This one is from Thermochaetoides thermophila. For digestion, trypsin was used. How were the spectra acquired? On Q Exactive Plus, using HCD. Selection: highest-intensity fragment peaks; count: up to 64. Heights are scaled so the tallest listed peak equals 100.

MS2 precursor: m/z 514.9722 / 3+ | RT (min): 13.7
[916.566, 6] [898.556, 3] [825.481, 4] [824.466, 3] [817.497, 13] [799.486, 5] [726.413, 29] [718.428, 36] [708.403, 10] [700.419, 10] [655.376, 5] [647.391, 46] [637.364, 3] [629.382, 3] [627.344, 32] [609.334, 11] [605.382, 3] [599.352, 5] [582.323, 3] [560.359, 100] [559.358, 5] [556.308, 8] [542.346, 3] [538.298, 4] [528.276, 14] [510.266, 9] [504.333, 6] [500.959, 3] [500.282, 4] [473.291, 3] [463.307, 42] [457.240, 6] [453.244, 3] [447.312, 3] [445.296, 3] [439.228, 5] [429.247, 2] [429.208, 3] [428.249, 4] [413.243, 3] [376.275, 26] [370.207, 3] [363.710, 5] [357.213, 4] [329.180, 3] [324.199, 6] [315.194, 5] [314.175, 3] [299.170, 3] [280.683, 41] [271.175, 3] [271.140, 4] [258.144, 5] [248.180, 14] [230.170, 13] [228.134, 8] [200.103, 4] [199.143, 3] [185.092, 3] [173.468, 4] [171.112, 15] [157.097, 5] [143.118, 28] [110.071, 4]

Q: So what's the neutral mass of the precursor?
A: Using (m/z − 1.00728) × 3, the mass is 1541.895 Da.

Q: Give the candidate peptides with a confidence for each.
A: VAGAATGVVVASPSK(tmt)
Reliability: 99%
Next best: none found

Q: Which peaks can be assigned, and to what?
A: 376.275 [y1 +K(tmt)], 463.307 [y2 +S], 560.359 [y3 +P], 280.683 [y3++], 647.391 [y4 +S], 324.199 [y4++], 718.428 [y5 +A], 817.497 [y6 +V], 916.566 [y7 +V], 171.112 [b2 +VA], 228.134 [b3 +G], 299.170 [b4 +A], 370.207 [b5 +A], 528.276 [b7 +TG], 627.344 [b8 +V], 726.413 [b9 +V], 825.481 [b10 +V], 445.296 [y2-H2O], 542.346 [y3-H2O], 629.382 [y4-H2O], 315.194 [y4-H2O++], 700.419 [y5-H2O], 799.486 [y6-H2O], 898.556 [y7-H2O], 453.244 [b6-H2O], 510.266 [b7-H2O], 609.334 [b8-H2O], 708.403 [b9-H2O], 143.118 [a2], 271.175 [a4], 500.282 [a7], 599.352 [a8], 157.097 [internal-GV], 185.092 [internal-SP], 199.143 [internal-VV], 200.103 [internal-AGA], 258.144 [internal-TGV], 271.140 [internal-AGAA], 329.180 [internal-ATGV], 357.213 [internal-TGVV], 230.170 [cleaved tag]

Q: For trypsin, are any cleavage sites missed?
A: The peptide contains none.

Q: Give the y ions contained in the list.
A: y1, y2, y3, y4, y5, y6 and y7.

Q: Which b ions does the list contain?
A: b2, b3, b4, b5, b7, b8, b9 and b10.

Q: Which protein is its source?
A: Glucoamylase (CTHT_0002240, G0RZA2, Chaetomium thermophilum), residues 95 to 109.